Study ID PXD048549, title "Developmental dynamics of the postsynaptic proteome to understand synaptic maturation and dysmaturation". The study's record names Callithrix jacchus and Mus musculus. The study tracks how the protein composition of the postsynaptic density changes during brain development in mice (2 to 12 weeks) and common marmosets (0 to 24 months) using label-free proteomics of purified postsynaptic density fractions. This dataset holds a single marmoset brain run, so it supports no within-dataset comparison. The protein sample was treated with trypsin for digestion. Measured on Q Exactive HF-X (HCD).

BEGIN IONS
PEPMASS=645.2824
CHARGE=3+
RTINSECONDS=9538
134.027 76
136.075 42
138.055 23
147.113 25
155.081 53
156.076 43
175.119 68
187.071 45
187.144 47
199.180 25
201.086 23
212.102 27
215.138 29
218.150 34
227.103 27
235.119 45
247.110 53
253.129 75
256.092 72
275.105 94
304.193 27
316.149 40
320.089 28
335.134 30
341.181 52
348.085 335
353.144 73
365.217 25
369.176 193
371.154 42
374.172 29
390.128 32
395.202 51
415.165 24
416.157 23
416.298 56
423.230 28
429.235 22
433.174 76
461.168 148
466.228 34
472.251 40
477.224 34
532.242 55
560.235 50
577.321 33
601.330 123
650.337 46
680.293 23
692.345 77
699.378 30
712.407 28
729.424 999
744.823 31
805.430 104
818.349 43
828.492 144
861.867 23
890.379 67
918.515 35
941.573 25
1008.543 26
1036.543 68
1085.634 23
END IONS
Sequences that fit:
  GPGSFEYQDTADRDYGR 90%
Modifications: none; Chemical formula: C82H116N24O31; Precursor error: +0.8 ppm; Explained intensity: 10%; Bond coverage: 8 of 16; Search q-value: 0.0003; Taxon: Callithrix jacchus
Marked peaks: Imm-Y 136.08, b2 155.08, y1 175.12, b3 212.10, y3 395.20, y8^2+ 477.22, y11^2+ 680.29, y12^2+ 744.82, y13^2+ 818.35, y14^2+ 861.87, y15^2+ 890.38